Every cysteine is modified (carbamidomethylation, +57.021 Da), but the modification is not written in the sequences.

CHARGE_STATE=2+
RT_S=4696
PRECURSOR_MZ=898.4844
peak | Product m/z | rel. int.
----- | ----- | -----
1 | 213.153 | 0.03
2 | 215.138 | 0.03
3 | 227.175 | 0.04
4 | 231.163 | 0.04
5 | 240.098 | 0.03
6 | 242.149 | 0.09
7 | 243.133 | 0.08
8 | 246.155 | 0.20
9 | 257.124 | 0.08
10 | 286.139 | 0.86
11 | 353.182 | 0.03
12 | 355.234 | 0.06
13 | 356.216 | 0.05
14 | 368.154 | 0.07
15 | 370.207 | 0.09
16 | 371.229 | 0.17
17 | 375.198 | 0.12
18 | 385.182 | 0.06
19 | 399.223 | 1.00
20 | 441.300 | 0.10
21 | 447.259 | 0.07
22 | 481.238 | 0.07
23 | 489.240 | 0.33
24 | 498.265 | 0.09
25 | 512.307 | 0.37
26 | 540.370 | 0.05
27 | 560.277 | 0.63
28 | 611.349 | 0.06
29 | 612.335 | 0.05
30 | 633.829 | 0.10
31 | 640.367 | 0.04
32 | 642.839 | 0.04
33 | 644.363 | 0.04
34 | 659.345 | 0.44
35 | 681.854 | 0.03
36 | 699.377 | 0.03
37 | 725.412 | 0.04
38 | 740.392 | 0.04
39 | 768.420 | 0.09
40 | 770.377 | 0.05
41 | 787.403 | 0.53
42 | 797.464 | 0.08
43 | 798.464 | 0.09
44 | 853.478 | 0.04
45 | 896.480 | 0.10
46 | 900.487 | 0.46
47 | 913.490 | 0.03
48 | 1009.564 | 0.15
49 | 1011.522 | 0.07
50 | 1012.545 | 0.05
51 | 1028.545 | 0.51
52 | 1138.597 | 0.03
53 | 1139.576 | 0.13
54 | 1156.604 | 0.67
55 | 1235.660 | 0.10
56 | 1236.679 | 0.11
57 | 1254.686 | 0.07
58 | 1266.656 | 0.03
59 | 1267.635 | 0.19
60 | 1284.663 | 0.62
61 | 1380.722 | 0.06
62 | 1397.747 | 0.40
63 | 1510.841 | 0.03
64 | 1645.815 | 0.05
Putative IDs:
  [Carbamyl]-LEILQQQLQVANEAR (99%)
Modified residues: carbamylation on the N-terminus | Monoisotopic mass: 1794.9588 Da | Precursor mass error: -2.5 ppm | Intensity explained: 87% | Protein: Nuclear mitotic apparatus protein 1 (NUMA1, Q14980) | Residues: 617-631
Fragment annotation:
  215.138 internal EI-CO
  227.175 internal IL
  242.149 internal LQ
  243.133 internal EI
  246.155 y2
  257.124 internal QQ
  286.139 b2
  355.234 internal ILQ
  356.216 internal EIL
  370.207 internal LQQ
  371.229 a3
  375.198 y3
  385.182 internal QQQ
  399.223 b3
  489.240 y4
  498.265 internal LQQQ
  512.307 b4
  560.277 y5
  633.829 y11-H2O^2
  640.367 b5
  642.839 y11^2
  659.345 y6
  699.377 y12^2
  768.420 b6
  770.377 y7-NH3
  787.403 y7
  896.480 b7
  900.487 y8
  1009.564 b8
  1011.522 y9-NH3
  1028.545 y9
  1138.597 y10-H2O
  1139.576 y10-NH3
  1156.604 y10
  1266.656 y11-H2O
  1267.635 y11-NH3
  1284.663 y11
  1380.722 y12-NH3
  1397.747 y12
  1510.841 y13

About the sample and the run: Sample organism: Homo sapiens. Sample details: strain: BT-474; material: cultured breast cancer cells; extract: full proteome, hydrophilic strong anion exchange fractionation; fraction: 8. Digested with trypsin. For these spectra the fragmentation method was HCD.